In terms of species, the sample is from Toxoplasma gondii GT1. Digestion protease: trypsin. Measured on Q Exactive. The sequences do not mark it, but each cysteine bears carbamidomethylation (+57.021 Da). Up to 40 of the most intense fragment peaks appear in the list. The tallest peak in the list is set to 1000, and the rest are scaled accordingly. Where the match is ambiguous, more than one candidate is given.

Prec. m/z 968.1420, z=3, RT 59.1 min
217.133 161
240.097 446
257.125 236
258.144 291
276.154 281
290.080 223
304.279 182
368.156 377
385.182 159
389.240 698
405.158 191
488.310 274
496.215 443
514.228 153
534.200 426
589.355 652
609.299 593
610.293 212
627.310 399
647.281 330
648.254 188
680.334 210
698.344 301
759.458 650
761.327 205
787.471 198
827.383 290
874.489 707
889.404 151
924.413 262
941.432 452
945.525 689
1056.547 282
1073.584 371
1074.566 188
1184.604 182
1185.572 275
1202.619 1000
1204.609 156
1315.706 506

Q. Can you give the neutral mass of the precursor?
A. First m/z − 1.00728, then × 3: 2901.404 Da.

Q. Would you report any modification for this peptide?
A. No modification to report.

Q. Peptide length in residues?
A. It contains 25 residues.

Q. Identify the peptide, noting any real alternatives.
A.
1) EQQQLAENPFCELIEQADGITVIEK, 99%

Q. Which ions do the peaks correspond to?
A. 276.154 = y_2, 389.240 = y_3, 488.310 = y_4, 589.355 = y_5, 759.458 = y_7, 874.489 = y_8, 945.525 = y_9, 1073.584 = y_10, 1202.619 = y_11, 1315.706 = y_12, 514.228 = b_4, 627.310 = b_5, 698.344 = b_6, 827.383 = b_7, 941.432 = b_8, 1185.572 = b_10, 258.144 = y_2-H2O, 1056.547 = y_10-NH3, 1184.604 = y_11-H2O, 240.097 = b_2-H2O, 368.156 = b_3-H2O, 496.215 = b_4-H2O, 609.299 = b_5-H2O, 610.293 = b_5-NH3, 680.334 = b_6-H2O, 924.413 = b_8-NH3, 257.125 = internal QQ, 290.080 = internal CE, 385.182 = internal QQQ, 405.158 = internal PFC, 534.200 = internal PFCE, 647.281 = internal PFCEL